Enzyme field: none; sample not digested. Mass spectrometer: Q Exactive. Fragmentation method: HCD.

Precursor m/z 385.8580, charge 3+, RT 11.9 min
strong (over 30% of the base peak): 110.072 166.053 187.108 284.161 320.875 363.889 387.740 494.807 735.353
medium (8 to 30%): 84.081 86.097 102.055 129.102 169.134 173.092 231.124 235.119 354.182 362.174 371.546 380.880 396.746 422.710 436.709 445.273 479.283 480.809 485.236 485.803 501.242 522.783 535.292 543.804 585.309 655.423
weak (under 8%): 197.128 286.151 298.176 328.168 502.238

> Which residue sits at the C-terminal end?
Alanine [A].

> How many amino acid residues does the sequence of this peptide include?
The peptide has 10 residues.

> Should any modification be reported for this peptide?
No, there is none to report.

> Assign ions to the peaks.
102.055: imm. E | 110.072: imm. H | 187.108: y2 | 284.161: y3 | 286.151: b2 | 328.168: y6^2 | 436.709: b7^2 | 485.236: b8^2 | 501.242: b4 | 735.353: b6

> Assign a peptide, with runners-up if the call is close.
RETNPHHPPA
How sure: 90%
Close rivals: none in contention